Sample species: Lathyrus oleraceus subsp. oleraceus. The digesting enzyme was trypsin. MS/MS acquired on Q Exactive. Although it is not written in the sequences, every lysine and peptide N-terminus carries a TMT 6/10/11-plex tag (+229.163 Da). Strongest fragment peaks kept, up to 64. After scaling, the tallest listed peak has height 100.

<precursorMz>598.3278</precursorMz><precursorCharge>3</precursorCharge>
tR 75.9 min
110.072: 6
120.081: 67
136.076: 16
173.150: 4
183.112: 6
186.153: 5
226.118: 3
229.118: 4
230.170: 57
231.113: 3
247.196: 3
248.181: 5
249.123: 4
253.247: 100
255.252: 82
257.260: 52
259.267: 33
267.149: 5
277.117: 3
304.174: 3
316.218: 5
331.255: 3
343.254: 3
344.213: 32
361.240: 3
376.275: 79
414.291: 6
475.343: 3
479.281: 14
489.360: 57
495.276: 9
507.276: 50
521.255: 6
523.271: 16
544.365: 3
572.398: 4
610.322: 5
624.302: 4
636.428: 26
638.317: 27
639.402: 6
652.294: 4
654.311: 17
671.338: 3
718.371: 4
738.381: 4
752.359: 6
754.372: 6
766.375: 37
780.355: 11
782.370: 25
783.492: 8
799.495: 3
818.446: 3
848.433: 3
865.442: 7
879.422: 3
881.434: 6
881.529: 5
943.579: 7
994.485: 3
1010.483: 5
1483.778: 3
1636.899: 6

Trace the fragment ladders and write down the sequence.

For precursor m/z 598.3278 and charge 3+: neutral mass 1791.962 Da.

y series read C-terminus first; origin at water plus a proton (19.018):
y1 376.275: +357.257 = K(+229.16)
y2 489.360: +113.085 = L/I
y3 636.428: +147.068 = F
y4 783.492: +147.064 = F
Between the last y ion and the whole peptide (MH+): 1009.48 = an unread stretch

The b ions, taken from the N-terminus, build up from a proton (1.007):
b1 344.213: +343.206 = N with the terminal +229.16
b2 507.276: +163.063 = Y
b3 654.311: +147.035 = M(+15.99)
b4 782.370: +128.059 = Q
b5 881.434: +99.064 = V
b6 1010.483: +129.049 = E

matched_peptide = NYM(ox)QVEFFLK; calculated_mass = 1791.964 Da. Note that the steps do not separate L from I.

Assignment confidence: 0.99
Ions assigned: 120.081 = F immonium; 136.076 = Y immonium; 229.118 = int(VE); 230.170 = intact tag; 249.123 = int(EF-CO); 277.117 = int(EF); 316.218 = a1; 344.213 = b1; 376.275 = y1; 479.281 = a2; 489.360 = y2; 507.276 = b2; 636.428 = y3; 654.311 = b3; 718.371 = b4-CH4SO; 754.372 = a4; 782.370 = b4; 783.492 = y4; 881.434 = b5; 1010.483 = b6